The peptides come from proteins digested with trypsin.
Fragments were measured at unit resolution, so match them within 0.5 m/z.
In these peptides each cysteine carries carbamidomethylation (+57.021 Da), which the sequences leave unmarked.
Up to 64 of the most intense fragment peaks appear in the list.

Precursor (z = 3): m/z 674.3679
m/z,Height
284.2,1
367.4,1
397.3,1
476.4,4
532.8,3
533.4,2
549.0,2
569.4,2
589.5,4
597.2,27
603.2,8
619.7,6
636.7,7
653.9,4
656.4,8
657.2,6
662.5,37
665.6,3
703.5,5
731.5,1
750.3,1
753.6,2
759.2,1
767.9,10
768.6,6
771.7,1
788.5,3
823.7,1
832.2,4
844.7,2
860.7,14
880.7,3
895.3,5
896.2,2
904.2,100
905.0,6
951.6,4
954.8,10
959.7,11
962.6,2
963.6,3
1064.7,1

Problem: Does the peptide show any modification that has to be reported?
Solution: Modified: yes (a heavy SILAC label on R19).

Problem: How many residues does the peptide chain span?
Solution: The peptide is 19 residues long.

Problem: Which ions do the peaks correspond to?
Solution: 476.4 (y(9)(2+)); 532.8 (y(10)(2+)); 589.5 (y(11)(2+)); 597.2 (y(17)-18(3+)); 603.2 (y(17)(3+)); 703.5 (y(13)(2+)); 767.9 (y(14)(2+)); 832.2 (y(15)(2+)); 860.7 (y(16)(2+)); 904.2 (y(17)(2+)); 951.6 (y(9)); 954.8 (y(18)(2+))

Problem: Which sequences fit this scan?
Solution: LTSGQEDILIGTSHASLIR(+10.01)
Confidence: almost certain
Next best: none

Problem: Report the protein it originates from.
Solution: DNA gyrase subunit A (gyrA, P20831), residues 656 to 674; number of other genes with the same peptide: 4.

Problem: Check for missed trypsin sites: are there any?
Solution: None present.

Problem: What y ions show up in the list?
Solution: y9, y10, y11, y13, y14, y15, y16, y17 and y18.